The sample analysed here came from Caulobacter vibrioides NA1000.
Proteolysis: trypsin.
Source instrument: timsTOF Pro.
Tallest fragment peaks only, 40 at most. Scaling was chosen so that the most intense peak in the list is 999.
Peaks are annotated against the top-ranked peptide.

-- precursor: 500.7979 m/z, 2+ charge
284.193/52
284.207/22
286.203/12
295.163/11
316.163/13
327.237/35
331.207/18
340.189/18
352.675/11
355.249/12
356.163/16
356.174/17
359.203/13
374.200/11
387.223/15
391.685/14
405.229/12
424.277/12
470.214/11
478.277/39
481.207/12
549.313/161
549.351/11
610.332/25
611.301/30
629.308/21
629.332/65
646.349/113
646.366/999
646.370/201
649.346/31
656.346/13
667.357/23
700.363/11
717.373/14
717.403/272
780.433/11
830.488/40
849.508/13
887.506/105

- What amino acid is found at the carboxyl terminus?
  Arginine, R.

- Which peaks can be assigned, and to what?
  284.193 is b_3, 316.163 is internal-PAF, 331.207 is y_3, 359.203 is y_7++, 478.277 is y_4, 549.313 is y_5, 629.332 is y_6-NH3, 646.366 is y_6, 717.403 is y_7, 830.488 is y_8, 887.506 is y_9

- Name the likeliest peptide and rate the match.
  LGLAPAFVGR
Match probability: 99%

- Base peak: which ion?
  The identity of the m/z 646.366 peak is y_6: the last 6 residues (PAFVGR), charge 1+.